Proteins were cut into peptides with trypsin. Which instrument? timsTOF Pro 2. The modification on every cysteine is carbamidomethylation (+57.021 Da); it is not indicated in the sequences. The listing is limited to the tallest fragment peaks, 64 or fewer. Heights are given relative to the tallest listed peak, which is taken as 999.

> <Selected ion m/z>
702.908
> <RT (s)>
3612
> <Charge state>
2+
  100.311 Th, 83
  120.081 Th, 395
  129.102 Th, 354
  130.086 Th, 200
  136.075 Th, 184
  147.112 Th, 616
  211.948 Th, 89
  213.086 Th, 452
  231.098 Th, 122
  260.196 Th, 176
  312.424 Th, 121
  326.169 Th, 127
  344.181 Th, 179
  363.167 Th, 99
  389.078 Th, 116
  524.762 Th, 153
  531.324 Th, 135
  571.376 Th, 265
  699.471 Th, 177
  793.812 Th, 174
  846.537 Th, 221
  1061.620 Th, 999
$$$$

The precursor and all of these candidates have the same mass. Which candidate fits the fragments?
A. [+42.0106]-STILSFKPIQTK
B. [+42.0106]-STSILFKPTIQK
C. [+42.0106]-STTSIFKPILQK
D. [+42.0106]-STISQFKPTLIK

Best fit: D
Matched fragment ions of the b and y series: 5 for A, 2 for B, 2 for C and 9 for D.

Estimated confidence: confident
Annotation: 147.11 y1; 260.20 y2; 571.38 y5; 699.47 y6; 846.54 y7; 1061.62 y9; 531.32 y9 2+; 231.10 b2; 344.18 b3; 129.10 y1-H2O; 130.09 y1-NH3; 213.09 b2-H2O; 326.17 b3-H2O; 363.17 int SQF; 120.08 imm. F